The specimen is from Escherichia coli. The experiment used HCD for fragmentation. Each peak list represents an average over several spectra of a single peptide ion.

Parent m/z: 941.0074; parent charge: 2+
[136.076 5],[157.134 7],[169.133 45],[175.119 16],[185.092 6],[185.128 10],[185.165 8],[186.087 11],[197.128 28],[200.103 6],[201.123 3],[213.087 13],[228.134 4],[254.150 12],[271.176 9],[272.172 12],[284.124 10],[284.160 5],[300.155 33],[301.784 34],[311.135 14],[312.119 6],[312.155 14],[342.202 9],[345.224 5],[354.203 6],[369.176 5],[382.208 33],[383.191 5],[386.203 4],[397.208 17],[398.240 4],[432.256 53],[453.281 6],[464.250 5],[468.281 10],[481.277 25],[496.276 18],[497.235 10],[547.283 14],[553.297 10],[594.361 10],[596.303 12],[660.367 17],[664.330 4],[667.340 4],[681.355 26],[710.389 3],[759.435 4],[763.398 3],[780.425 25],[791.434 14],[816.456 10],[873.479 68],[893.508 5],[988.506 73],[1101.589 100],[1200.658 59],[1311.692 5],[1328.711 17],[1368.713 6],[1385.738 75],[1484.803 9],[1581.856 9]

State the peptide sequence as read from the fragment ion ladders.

The precursor at m/z 941.0074 with charge 2+ has a neutral mass of 1880.000 Da.

Reading the y ions from the C-terminus, with water plus a proton (19.018) as the start:
y1 175.119: +156.101 = R
y3 345.224: +170.105 = maybe A + V, or G + L/I; order not shown
y4 432.256: +87.032 = S
y5 547.283: +115.027 = D
y6 660.367: +113.084 = L/I
y7 759.435: +99.068 = V
y8 816.456: +57.021 = G
y9 873.479: +57.023 = G
y10 988.506: +115.027 = D
y11 1101.589: +113.083 = L/I
y12 1200.658: +99.069 = V
y13 1328.711: +128.053 = Q
y14 1385.738: +57.027 = G
y15 1484.803: +99.065 = V
y16 1581.856: +97.053 = P
Subtract the last y ion from the whole peptide (MH+): 299.15 = maybe L/I + W; order not shown

The b-ion series, read from the N-terminus, with a start of 1.007 (one proton):
b2 185.128: +184.121 = maybe A + L/I; order not shown
b3 300.155: +115.027 = D
b4 397.208: +97.053 = P
b5 496.276: +99.068 = V
b6 553.297: +57.021 = G
b7 681.355: +128.058 = Q
b8 780.425: +99.070 = V
b9 893.508: +113.083 = L/I

So far the sequence reads <gap 184.121>DPVGQVLDGGVLDS<gap 170.105>R, with masses in place of the unread parts. Mass does not tell L from I, so L stands for either.

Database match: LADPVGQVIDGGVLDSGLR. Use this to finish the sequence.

LA accounts for the 184.121 gap (calc. 184.121).
GL accounts for the 170.105 gap (calc. 170.106).
Calculated mass 1880.000 Da; observed 1880.000 Da.

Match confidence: very strong, 99%
Fragment assignments: y11 = 1101.589; y14 = 1385.738; y10 = 988.506; y9 = 873.479; y12 = 1200.658; y4 = 432.256; internal PV-CO = 169.133; b3 = 300.155; internal PVGQ = 382.208; internal PV = 197.128; b7 = 681.355; internal PVGQV = 481.277; b8 = 780.425; b5 = 496.276; b4 = 397.208; y13 = 1328.711; y6 = 660.367; y1 = 175.119; y5 = 547.283; internal DPV = 312.155; y16^2 = 791.434; internal DP = 213.087; internal PVG = 254.150; internal GQ = 186.087; b6 = 553.297; y8 = 816.456; internal PVGQVI = 594.361; b2 = 185.128; internal ADP = 284.124; a5 = 468.281; y2-NH3 = 271.176; y16 = 1581.856; y15 = 1484.803; a2 = 157.134; y14-NH3 = 1368.713; internal DP-CO = 185.092; y13-NH3 = 1311.692; internal DPVG = 369.176; y3 = 345.224; b9 = 893.508; internal ADPV = 383.191; y7 = 759.435; internal QV = 228.134; b7-NH3 = 664.330; internal GQVI = 398.240; b8-NH3 = 763.398